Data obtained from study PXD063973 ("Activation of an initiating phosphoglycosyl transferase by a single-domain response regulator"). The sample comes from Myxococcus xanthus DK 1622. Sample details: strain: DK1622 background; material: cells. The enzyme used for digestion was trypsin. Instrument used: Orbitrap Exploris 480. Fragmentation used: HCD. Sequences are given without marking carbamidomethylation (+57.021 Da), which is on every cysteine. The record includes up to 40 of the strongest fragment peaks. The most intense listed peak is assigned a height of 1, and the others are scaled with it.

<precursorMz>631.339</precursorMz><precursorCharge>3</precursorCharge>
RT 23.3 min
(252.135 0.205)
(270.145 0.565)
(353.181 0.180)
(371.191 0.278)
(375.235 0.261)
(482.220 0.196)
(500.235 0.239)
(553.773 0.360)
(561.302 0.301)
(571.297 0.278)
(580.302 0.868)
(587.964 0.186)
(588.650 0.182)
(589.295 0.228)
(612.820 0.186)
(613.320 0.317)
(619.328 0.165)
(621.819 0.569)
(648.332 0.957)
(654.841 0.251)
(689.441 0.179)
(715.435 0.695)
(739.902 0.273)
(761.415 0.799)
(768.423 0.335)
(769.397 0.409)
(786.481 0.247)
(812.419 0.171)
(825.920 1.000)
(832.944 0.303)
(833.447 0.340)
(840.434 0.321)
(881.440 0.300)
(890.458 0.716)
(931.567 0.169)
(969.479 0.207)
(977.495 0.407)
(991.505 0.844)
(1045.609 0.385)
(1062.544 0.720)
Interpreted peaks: 715.435 [y7], 786.481 [y8], 739.902 [y14²⁺], 768.423 [y15²⁺], 832.944 [y16²⁺], 969.479 [b10], 553.773 [b11²⁺], 589.295 [b12²⁺], 833.447 [y16²⁺+i]
What it could be:
1) AGVEGAHFTVHAPLSGLTK: 90%
PTMs: none | Formula: C85H134N24O25 | Explained intensity: 19% | Bonds covered: 6 of 18 | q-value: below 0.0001 | Protein match: 7-cyano-7-deazaguanine synthase (queC, Q1CYI2) | Location: 154-172 | Organism: Myxococcus xanthus | Precursor neutral mass: 1890.995 Da | Stretches of unproven order: A1-V3, A6-V10, P13-K19